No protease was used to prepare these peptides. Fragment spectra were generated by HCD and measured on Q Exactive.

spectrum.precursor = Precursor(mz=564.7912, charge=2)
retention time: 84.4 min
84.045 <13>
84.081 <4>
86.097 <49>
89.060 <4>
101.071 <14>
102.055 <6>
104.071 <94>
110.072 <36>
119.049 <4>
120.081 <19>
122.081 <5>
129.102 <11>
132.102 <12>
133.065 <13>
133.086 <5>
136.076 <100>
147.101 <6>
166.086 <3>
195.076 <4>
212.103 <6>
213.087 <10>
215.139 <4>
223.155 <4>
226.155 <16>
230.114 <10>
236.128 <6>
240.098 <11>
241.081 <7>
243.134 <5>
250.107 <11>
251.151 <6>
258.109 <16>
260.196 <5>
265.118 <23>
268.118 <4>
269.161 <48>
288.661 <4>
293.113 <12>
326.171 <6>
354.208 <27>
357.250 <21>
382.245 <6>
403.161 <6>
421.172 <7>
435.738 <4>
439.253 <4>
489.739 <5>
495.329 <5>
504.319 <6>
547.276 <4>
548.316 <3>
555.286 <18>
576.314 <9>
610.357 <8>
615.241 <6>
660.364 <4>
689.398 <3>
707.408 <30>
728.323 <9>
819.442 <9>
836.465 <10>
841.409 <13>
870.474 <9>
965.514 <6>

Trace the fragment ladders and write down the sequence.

The uncharged mass of the precursor at m/z 564.7912 (2+) is 1127.568 Da.

y-ion ladder, read starting at the C-terminus, from H2O plus a proton (19.018):
y1 132.102: +113.084 = L/I
y2 260.196: +128.094 = K
y3 357.250: +97.054 = P
y4 504.319: +147.069 = F
y 836.465: +332.146 = an unassigned stretch
y 965.514: +129.049 = E
How far from the last y ion to MH+? 163.06 = Y

Stepping through the b ions from the N-terminus, beginning from a proton (1.007):
b2 293.113: +292.106 = a gap, perhaps E + Y
b3 421.172: +128.059 = Q

Joining the ladders at b 421.172 and y 504.319: 204.09 = a gap, perhaps F + G

What the steps support is YEQ[204.09]FPKL; they leave the rest open. L is written for L/I.

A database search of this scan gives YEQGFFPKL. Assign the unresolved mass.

204.09 Da is GF, whose residues add up to 204.090.
Its calculated mass is 1127.565 Da, and the precursor gives 1127.568.

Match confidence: 0.99
Peak labels:
E-H2O immonium	84.045
K-NH3 immonium	84.081
L/I immonium	86.097
Q immonium	101.071
E immonium	102.055
F immonium	120.081
y1	132.102
Y immonium	136.076
y2	260.196
a2	265.118
b2	293.113
y3	357.250
b3-H2O	403.161
b3	421.172
y4	504.319
y7-NH3	819.442
y7	836.465
y8	965.514
Probably mixed in: QEYPDLIHI (2+, m/z 564.29): b2 258.109, y2 269.161, y3 382.245, y4 495.329, y5 610.357, y6 707.408, y7 870.474